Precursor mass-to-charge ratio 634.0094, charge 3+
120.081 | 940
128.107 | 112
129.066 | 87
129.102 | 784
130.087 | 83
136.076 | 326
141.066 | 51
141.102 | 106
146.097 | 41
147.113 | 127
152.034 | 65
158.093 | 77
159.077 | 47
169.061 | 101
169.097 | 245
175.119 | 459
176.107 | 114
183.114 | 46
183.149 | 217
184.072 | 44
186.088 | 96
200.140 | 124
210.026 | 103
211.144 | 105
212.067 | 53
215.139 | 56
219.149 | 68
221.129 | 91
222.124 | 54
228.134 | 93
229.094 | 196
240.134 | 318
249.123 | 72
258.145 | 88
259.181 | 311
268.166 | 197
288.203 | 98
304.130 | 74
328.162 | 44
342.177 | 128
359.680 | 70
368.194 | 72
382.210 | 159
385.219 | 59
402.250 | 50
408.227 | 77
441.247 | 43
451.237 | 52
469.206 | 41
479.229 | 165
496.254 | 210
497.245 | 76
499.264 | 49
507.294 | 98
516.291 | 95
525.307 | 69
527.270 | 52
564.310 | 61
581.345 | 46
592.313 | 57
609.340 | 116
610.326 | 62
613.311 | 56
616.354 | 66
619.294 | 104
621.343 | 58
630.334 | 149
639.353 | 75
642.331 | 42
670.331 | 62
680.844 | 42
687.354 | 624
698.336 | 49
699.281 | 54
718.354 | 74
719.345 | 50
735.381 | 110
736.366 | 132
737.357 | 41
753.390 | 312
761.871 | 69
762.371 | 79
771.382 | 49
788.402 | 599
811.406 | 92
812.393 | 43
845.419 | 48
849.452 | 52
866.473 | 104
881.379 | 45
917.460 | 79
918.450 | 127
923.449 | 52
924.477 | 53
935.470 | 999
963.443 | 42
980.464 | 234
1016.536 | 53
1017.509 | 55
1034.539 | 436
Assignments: 120.081 imm F, 141.066 internal TG-H2O, 158.093 y1-NH3, 159.077 internal TG, 169.097 b3-H2O²⁺, 175.119 y1, 200.140 internal NI-CO, 221.129 internal FT-CO, 228.134 internal NI, 229.094 internal NN, 240.134 b2-H2O, 249.123 internal FT, 258.145 b2, 268.166 internal PAV, 288.203 y2, 328.162 internal VNN, 342.177 internal NNI, 368.194 b7-H2O²⁺, 382.210 internal PAVN, 385.219 y3-NH3, 402.250 y3, 408.227 b4-H2O, 441.247 internal VNNI, 496.254 internal PAVNN, 499.264 y4-NH3, 507.294 b5-H2O, 516.291 y4, 525.307 b5, 609.340 internal PAVNNI, 613.311 y5-NH3, 630.334 y5, 639.353 b6, 670.331 y6-NH3, 687.354 y6, 735.381 b7-H2O, 736.366 b7-NH3, 753.390 b7, 771.382 y7-NH3, 788.402 y7, 849.452 b8-NH3, 866.473 b8, 917.460 y8-H2O, 918.450 y8-NH3, 935.470 y8, 1016.536 y9-H2O, 1017.509 y9-NH3, 1034.539 y9
Putative peptide: EKPAVNNIVFTGNNNIR
Estimated confidence: 0.99
Modified residues: none | Elemental formula: C82H134N26O26 | Precursor error: +5.3 ppm | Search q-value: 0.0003 | Protein match: Outer membrane protein assembly factor BamA (TDE_2601, Q73JH4) | Protein positions: 103-119 | Organism: Treponema denticola

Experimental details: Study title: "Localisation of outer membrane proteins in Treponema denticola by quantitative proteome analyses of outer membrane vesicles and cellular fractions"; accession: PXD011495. Taxonomy: Treponema denticola ATCC 35405. Experimental condition: strain: ATCC 35405. Protease: trypsin. The peptide ions were fragmented by HCD; the mass spectrometer was Q Exactive.